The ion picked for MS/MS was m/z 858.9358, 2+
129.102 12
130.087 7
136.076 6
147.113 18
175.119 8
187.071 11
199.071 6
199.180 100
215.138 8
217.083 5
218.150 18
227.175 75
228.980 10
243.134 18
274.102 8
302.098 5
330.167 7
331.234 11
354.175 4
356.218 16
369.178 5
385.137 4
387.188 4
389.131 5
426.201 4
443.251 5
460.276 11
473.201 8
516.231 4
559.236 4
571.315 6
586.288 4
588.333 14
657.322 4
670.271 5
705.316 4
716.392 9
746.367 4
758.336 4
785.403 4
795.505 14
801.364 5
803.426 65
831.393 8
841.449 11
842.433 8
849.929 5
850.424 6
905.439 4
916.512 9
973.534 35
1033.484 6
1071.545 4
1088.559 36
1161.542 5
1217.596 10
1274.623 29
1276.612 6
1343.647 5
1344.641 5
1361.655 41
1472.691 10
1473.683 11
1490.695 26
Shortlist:
  ILESGEDGISQQELAK (firm)
Modified residues: none
Calculated mass: 1715.8578 Da
Error: -0.4 ppm
Interpreted peaks:
m/z 199.180: a2
m/z 227.175: b2
m/z 803.426: y7
m/z 1361.655: y13
m/z 1088.559: y10
m/z 973.534: y9
m/z 1274.623: y12
m/z 1490.695: y14
m/z 218.150: y2
m/z 147.113: y1
m/z 243.134: internal LE
m/z 356.218: b3
m/z 588.333: y5
m/z 129.102: y1-H2O
m/z 460.276: y4
m/z 331.234: y3
m/z 187.071: internal GE
m/z 1473.683: y14-NH3
m/z 1217.596: y11
m/z 1472.691: y14-H2O
m/z 716.392: y6
m/z 916.512: y8
m/z 274.102: internal ESG
m/z 215.138: internal LE-CO
m/z 473.201: internal SQQE
m/z 130.087: y1-NH3
m/z 330.167: internal LES
m/z 199.071: internal ES-H2O
m/z 850.424: prec-NH3++
m/z 571.315: y5-NH3
m/z 302.098: internal GED
m/z 1344.641: y13-NH3
m/z 389.131: internal SGED
m/z 801.364: b8
m/z 217.083: internal ES
m/z 849.929: prec-H2O++
m/z 1343.647: y13-H2O
m/z 443.251: b4
m/z 387.188: internal LESG

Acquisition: Sample conditions: organism: Metallosphaera javensis and Candidatus Micrarchaeota ARM-1; material: whole cells; treatment: co-culture with symbiont ARM-1. Enzyme: trypsin. Mass spectrometer Orbitrap Exploris 480, fragmentation HCD.